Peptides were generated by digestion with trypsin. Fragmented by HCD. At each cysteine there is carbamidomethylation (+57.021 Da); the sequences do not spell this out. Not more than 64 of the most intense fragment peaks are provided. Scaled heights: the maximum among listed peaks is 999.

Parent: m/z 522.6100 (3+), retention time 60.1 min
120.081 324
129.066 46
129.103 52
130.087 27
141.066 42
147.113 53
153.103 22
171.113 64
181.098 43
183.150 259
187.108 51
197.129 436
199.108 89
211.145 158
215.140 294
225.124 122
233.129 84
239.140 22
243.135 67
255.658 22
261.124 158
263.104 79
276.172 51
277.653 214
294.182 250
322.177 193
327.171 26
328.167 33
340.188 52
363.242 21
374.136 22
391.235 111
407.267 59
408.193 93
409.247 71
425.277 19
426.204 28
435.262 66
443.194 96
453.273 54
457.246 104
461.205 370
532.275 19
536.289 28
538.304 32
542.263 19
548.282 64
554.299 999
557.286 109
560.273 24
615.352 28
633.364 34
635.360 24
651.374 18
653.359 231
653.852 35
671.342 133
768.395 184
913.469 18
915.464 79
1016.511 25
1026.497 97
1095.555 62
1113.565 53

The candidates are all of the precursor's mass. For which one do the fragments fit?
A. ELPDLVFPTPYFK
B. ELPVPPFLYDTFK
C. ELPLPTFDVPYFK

The answer is C. Count the b and y ions that match: 7 for A, 5 for B and 15 for C.

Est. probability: 90%
Ion assignments:
- F immonium, 120.081
- y_1-H2O, 129.103
- y_1-NH3, 130.087
- y_1, 147.113
- int(PT-CO), 171.113
- int(PT-H2O), 181.098
- int(LP-CO), 183.150
- int(VP), 197.129
- int(PT), 199.108
- int(LP), 211.145
- a_2, 215.140
- b_2-H2O, 225.124
- int(PY-CO), 233.129
- b_2, 243.135
- int(PY), 261.124
- int(FD), 263.104
- y_2-H2O, 276.172
- y_4++, 277.653
- y_2, 294.182
- b_3-H2O, 322.177
- b_3, 340.188
- int(PYF), 408.193
- int(PLPT), 409.247
- a_4, 425.277
- b_4-H2O, 435.262
- b_4, 453.273
- y_3, 457.246
- int(PTFD), 461.205
- y_4-H2O, 536.289
- y_9-H2O++, 548.282
- y_4, 554.299
- y_9++, 557.286
- int(PTFDV), 560.273
- b_6-H2O, 633.364
- b_6, 651.374
- int(PLPTFD), 671.342
- y_6, 768.395
- b_8, 913.469
- y_7, 915.464
- y_8, 1016.511
- y_9-H2O, 1095.555
- y_9, 1113.565